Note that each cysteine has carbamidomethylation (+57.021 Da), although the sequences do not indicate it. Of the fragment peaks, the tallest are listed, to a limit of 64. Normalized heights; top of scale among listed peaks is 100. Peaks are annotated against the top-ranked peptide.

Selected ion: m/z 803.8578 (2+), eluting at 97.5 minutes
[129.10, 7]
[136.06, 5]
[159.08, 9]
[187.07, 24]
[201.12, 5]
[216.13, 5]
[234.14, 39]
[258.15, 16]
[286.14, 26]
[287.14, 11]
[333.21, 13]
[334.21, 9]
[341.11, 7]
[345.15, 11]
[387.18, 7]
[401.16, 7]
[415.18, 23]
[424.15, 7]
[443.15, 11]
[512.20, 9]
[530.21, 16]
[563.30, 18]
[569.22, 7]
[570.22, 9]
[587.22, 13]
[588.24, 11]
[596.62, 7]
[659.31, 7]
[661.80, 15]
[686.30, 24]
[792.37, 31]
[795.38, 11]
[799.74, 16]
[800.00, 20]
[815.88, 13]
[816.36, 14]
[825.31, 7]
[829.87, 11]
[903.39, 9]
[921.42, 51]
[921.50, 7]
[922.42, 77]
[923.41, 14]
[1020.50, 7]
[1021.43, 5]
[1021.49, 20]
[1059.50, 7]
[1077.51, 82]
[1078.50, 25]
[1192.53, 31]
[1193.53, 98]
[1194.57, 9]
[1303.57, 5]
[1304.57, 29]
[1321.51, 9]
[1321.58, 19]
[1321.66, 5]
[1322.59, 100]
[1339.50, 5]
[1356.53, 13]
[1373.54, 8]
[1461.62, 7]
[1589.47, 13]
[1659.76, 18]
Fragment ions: {"y10": 1077.51, "y8": 921.42, "y2": 234.14, "y7": 792.37, "y11": 1192.53, "y12-NH3": 1304.57, "b3": 286.14, "b7": 686.30, "b2": 187.07, "b4": 415.18, "y12": 1321.58, "y5": 563.30, "a3": 258.15, "b5": 530.21, "b13-NH3": 1356.53, "y3": 333.21, "b5-H2O": 512.20, "y8-H2O": 903.39, "y9": 1020.50, "y1-H2O": 129.10, "internal-VEDG": 401.16, "b6-H2O": 569.22, "y10-H2O": 1059.50, "y12-H2O": 1303.57}
Leading candidate: DAVEDGVENDTEVSK (firm)
Mass error: +0.3 ppm
Share of listed intensity explained: 44%

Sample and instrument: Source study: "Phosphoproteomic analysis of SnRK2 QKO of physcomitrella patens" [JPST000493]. Phosphopeptide analysis by LC-MS/MS on a TripleTOF 5600; identification with Mascot and label-free quantification with Skyline. Recorded for this sample: organism: Physcomitrella patens. The digesting enzyme was trypsin. Acquisition was done on TripleTOF 5600.